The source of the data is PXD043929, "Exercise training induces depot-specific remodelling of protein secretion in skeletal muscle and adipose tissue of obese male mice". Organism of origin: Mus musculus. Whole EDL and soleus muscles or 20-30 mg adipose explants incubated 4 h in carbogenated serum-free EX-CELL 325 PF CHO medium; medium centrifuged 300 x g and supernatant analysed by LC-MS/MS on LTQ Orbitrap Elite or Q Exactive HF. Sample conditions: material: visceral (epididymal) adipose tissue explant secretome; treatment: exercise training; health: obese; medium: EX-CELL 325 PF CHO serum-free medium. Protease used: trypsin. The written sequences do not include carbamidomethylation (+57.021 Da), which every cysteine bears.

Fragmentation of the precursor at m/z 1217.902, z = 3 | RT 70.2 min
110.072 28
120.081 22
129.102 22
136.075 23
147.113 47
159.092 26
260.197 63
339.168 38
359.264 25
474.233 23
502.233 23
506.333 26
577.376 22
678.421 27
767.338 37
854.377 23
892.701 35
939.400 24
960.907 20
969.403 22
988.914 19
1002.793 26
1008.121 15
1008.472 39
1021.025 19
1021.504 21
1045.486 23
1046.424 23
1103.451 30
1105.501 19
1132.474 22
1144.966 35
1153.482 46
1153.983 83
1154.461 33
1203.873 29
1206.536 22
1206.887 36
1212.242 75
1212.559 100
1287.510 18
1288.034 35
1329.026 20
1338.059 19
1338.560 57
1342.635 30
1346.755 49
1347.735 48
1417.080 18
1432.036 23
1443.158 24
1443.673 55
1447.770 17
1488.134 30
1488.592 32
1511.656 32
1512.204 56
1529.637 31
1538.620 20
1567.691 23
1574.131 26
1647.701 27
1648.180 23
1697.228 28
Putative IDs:
1) [-17.0265]-QLNYQHSDGSYSTFGNHGGGNTPGNTWLTAFVLK, 0.90
Calculated monoisotopic mass: 3650.6815 Da; Matched intensity: 48%; Bonds covered: 16 of 33; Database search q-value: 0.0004; Source protein: Pregnancy zone protein (Pzp, Q61838); Protein positions: 1027-1060; Taxon: Mus musculus; Neutral mass: 3650.684 Da; Residues whose order the peaks leave open: Q1-N3, Q5-H6, G9-F14, G15-G18, G19-N21, P23-T26, W27-L28
Identified fragments: {"imm. H": 110.072, "imm. F": 120.081, "y1-18": 129.102, "imm. Y": 136.075, "y1": 147.113, "imm. W": 159.092, "y2": 260.197, "b3": 339.168, "y3": 359.264, "a4": 474.233, "b4": 502.233, "y4": 506.333, "y5": 577.376, "y6": 678.421, "b6": 767.338, "b7": 854.377, "b8": 969.403, "b18^2": 988.914, "y20^2": 1021.025, "b22-17^2": 1144.966, "b22^2": 1153.482, "b22^2 M+1": 1153.983, "precursor-17^3": 1212.242, "b26^2": 1338.059, "b26^2 M+1": 1338.560, "y12": 1346.755, "y28^2": 1443.158, "y13": 1447.770, "b29-17^2": 1529.637}